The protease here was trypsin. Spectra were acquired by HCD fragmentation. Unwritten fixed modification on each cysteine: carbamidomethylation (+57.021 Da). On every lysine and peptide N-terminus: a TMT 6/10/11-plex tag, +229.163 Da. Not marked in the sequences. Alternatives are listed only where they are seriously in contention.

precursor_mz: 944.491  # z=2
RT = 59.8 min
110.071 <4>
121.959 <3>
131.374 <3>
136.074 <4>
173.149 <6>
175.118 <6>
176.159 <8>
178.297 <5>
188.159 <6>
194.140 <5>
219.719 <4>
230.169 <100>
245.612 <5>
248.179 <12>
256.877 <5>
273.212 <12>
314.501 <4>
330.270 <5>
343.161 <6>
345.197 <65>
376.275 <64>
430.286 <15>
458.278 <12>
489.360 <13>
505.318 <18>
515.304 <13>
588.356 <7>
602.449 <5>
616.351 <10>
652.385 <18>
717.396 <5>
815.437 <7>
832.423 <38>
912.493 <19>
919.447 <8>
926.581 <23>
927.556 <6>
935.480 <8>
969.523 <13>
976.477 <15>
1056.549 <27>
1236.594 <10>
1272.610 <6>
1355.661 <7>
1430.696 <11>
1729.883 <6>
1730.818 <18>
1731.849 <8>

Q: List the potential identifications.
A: DLGTTDSGPYFEK
ID confidence: 99%

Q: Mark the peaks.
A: {"230.169": "intact tag", "345.197": "b1", "376.275": "y1", "832.423": "b6", "1056.549": "y7", "912.493": "y5", "652.385": "y3", "505.318": "y2", "976.477": "b8", "430.286": "a2", "969.523": "y6", "515.304": "b3", "458.278": "b2", "1430.696": "y11", "1236.594": "b10", "616.351": "b4", "935.480": "prec-H2O^2", "919.447": "b7", "1355.661": "y10-H2O", "588.356": "a4", "717.396": "b5", "136.074": "immonium Y"}

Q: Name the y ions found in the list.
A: y1, y2, y3, y5, y6, y7 and y11.

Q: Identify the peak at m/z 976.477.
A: The signal at m/z 976.477 is annotated b8: the first 8 residues (DLGTTDSG), charge 1+.

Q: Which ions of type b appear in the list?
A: b1, b2, b3, b4, b5, b6, b7, b8 and b10.